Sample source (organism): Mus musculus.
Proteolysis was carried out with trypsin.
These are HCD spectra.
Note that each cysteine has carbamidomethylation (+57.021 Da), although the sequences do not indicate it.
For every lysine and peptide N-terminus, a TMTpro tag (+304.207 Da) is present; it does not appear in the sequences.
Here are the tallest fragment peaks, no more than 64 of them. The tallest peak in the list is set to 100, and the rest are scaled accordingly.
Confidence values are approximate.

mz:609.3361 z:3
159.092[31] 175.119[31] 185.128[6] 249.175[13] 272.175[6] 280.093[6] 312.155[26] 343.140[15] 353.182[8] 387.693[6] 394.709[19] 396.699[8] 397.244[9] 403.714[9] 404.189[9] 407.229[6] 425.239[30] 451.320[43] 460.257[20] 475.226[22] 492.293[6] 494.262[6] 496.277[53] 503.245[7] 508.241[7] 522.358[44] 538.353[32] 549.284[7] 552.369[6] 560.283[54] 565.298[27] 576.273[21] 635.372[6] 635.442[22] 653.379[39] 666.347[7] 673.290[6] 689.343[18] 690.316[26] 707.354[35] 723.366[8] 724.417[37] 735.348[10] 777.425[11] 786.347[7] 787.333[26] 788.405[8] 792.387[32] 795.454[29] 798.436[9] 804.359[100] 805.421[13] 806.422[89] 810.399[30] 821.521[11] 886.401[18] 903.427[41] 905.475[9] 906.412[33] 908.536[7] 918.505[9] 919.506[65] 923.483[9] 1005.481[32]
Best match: EDGEGNVWIAK
Estimated probability: 99%
PTMs: only the fixed ones; Chemical formula: C69[13C]14H130N16[15N]4O25; Calculated monoisotopic mass: 1824.9867 Da; Precursor error: -0.1 ppm; Share of listed intensity explained: 19%; Bond coverage: 7 of 10; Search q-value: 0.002; Precursor neutral mass: 1824.986 Da; Stretches of unproven order: E1-D2, G3-E4, G5-N6
Peak identities:
immonium W: 159.092
y1: 451.320
y2: 522.358
b2: 549.284
y3: 635.442
a4: 707.354
b4: 735.348
y4: 821.521
b6: 906.412
b7: 1005.481